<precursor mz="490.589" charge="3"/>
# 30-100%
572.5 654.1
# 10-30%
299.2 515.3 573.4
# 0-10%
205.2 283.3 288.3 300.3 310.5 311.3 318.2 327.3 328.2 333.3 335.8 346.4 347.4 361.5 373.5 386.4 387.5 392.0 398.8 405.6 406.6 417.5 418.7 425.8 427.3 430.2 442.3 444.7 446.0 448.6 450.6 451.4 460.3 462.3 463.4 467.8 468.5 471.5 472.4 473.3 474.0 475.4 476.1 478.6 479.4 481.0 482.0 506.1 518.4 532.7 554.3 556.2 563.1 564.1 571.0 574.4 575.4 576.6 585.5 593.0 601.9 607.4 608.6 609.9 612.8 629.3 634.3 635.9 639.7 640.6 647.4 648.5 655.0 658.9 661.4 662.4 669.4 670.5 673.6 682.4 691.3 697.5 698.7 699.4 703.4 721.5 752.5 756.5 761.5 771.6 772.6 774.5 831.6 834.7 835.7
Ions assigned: 462.3 (y4), 575.4 (y5), 771.6 (y7), 386.4 (y7^2), 450.6 (y8^2), 515.3 (y9^2), 572.5 (y10^2), 654.1 (y11^2), 327.3 (b2), 442.3 (b3), 299.2 (a2), 463.4 (y4 isotope), 576.6 (y5 isotope), 772.6 (y7 isotope)
Peptide: YYDEKPVIDSLK
Estimated confidence: very strong, 99%
Chemical formula: C68H104N14O22
Calculated mass: 1468.7450 Da
Explained intensity: 53%
Bonds covered: 7 of 11
Order not shown by the fragments: P6-V7, D9-K12

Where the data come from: The study covers Bathymodiolus thermophilus and Bathymodiolus azoricus. Experimental condition: material: gill tissue. Digested with trypsin. Fragment tolerance: 0.5 m/z.